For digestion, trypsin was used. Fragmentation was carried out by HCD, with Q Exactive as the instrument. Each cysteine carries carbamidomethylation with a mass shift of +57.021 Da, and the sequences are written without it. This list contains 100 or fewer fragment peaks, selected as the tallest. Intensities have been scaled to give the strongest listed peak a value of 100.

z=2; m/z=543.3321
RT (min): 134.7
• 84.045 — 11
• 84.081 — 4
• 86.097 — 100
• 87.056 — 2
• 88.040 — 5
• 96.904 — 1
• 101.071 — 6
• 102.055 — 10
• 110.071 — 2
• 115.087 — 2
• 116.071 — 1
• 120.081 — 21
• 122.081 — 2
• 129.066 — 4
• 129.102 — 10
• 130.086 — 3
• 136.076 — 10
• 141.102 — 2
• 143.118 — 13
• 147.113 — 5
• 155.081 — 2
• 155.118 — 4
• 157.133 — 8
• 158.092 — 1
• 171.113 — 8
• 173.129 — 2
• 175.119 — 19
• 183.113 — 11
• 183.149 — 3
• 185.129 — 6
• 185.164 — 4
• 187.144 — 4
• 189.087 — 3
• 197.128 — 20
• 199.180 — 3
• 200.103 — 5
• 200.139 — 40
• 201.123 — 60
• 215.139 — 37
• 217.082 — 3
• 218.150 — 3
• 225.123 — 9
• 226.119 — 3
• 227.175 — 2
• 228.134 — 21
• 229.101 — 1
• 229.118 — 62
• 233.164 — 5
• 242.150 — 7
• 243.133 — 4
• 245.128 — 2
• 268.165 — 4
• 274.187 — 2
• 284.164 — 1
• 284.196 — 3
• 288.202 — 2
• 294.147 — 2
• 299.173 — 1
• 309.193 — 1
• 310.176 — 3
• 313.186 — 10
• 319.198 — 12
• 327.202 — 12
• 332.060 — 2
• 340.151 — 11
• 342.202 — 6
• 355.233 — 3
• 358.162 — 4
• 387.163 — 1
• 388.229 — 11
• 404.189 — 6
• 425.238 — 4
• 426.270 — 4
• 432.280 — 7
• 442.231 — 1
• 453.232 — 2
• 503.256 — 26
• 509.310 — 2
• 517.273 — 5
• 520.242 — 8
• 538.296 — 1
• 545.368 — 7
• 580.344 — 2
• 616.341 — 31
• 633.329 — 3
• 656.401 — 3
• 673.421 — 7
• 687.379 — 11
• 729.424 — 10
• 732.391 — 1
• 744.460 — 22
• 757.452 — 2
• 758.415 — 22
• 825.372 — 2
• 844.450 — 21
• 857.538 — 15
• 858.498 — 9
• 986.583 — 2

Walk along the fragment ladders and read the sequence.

With m/z 543.3321 and charge 2+, the precursor has a neutral mass of 1084.650 Da.

In the y series, reading runs from the C-terminus and begins at water plus a proton (19.018):
y1 147.113: +128.095 = K
y2 218.150: +71.037 = A
y3 319.198: +101.048 = T
y4 432.280: +113.082 = L/I
y5 545.368: +113.088 = L/I
y6 673.421: +128.053 = Q
y7 744.460: +71.039 = A
y8 857.538: +113.078 = L/I
y9 986.583: +129.045 = E
Remainder from the last y ion to MH+: 99.07 = V

b ladder from the N-terminus, baseline proton = 1.007:
b2 229.118: +228.111 = perhaps D + L/I, or E + V, or M + P (order unknown)
b3 342.202: +113.084 = L/I

The assignment is VEIAQILTAK, and calculation gives its mass as 1084.649 Da. The ladders do not distinguish L from I.

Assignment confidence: 99%
Peaks accounted for: E-H2O immonium 84.05, K-NH3 immonium 84.08, L/I immonium 86.10, Q immonium 101.07, E immonium 102.06, y1-H2O 129.10, y1-NH3 130.09, y1 147.11, y2-H2O 200.14, a2 201.12, y2 218.15, b2 229.12, internal IAQ 313.19, y3 319.20, b3 342.20, internal QIL 355.23, internal IAQI 426.27, y4 432.28, internal EIAQ 442.23, y5 545.37, y6-NH3 656.40, y6 673.42, y7 744.46, y8 857.54, y9 986.58